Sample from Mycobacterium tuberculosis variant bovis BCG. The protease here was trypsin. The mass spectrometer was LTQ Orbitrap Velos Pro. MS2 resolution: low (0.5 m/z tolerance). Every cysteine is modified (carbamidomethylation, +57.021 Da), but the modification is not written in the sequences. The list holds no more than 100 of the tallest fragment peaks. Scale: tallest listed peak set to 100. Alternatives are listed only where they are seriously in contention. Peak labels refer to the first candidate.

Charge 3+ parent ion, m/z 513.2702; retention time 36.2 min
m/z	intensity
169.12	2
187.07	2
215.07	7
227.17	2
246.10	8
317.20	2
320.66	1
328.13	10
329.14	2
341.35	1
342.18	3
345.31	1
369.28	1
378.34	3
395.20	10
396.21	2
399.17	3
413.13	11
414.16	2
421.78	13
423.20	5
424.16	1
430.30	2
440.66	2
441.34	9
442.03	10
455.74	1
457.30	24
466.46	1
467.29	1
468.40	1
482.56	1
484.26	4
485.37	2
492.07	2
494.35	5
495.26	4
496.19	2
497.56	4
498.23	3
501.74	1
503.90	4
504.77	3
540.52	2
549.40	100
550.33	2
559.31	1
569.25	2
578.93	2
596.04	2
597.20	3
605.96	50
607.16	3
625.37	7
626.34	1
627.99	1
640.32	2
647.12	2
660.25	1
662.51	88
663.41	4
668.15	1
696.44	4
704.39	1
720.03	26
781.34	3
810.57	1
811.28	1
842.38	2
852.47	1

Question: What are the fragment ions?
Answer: 549.40 = y11++ | 662.51 = y13++ | 605.96 = y12++ | 720.03 = y14++ | 457.30 = y9++ | 421.78 = y8++ | 442.03 = y13+++ | 328.13 = b3 | 441.34 = b4 | 246.10 = y2 | 215.07 = b2 | 625.37 = b6 | 423.20 = b4-H2O | 494.35 = b5-H2O | 696.44 = b7 | 484.26 = a5 | 498.23 = y4 | 378.34 = y7++ | 569.25 = y5 | 640.32 = y6 | 424.16 = b4-H2O iso1 | 626.34 = b6 iso1

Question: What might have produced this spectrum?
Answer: VDLLALASDAAHDAR [0.99]

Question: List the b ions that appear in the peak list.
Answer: b2, b3, b4, b6 and b7.

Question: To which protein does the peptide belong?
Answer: histidine kinase (phoR, A0A045JAU5), residues 321 to 335.